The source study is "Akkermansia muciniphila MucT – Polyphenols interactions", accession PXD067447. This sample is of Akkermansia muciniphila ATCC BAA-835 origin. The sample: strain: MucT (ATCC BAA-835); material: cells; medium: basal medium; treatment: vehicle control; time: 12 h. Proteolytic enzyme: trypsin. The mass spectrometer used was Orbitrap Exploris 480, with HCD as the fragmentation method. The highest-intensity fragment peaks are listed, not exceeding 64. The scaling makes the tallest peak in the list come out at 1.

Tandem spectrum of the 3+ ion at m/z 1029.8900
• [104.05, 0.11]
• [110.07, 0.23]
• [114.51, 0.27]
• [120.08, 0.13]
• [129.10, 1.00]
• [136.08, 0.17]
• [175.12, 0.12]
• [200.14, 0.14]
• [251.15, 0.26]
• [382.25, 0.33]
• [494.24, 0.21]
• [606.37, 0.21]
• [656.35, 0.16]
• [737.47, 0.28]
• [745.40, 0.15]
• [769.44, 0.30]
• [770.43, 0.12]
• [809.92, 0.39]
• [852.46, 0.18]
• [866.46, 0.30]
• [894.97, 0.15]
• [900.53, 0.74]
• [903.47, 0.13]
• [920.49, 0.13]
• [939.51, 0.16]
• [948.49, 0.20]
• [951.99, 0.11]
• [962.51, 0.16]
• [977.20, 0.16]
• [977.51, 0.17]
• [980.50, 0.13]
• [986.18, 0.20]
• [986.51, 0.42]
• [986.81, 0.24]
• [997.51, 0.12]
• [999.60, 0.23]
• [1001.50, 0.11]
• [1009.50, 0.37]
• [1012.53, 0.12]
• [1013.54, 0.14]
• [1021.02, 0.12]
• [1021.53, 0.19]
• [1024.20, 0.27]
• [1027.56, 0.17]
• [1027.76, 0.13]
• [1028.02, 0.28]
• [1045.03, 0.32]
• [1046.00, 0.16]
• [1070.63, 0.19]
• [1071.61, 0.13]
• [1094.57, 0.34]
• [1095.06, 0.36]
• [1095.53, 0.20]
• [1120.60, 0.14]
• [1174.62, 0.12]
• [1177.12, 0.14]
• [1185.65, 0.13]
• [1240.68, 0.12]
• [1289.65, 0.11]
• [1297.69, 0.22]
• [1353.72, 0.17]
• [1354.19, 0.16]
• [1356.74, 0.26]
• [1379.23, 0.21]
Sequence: MAKYNQLLRIEEELGNDAVYGGKIHIL, probable
Modified residues: none
Calculated monoisotopic mass: 3086.6223 Da
Error: +8.4 ppm
From protein: Enolase (eno, A0AAX0WI26)
Position in protein: 403-429
Protein's organism: Akkermansia muciniphila
Order not shown by the fragments: M1-K3, Q6-L8, R9-E12, G21-I24, H25-L27
Ions assigned: 104.05 immonium M, 110.07 immonium H, 136.08 immonium Y, 200.14 int(AK), 251.15 int(IH), 382.25 y3, 494.24 b4, 737.47 y7, 745.40 b12²⁺, 809.92 b13²⁺, 866.46 b14²⁺, 894.97 b15²⁺, 900.53 y8, 951.99 b16²⁺, 962.51 b8, 999.60 y9, 1009.50 b17²⁺, 1024.20 precursor-NH3³⁺, 1045.03 b18²⁺, 1070.63 y10, 1094.57 b19²⁺, 1185.65 y11, 1240.68 y22²⁺, 1297.69 y23²⁺, 1353.72 b24²⁺, 1356.74 y13, 1379.23 y24²⁺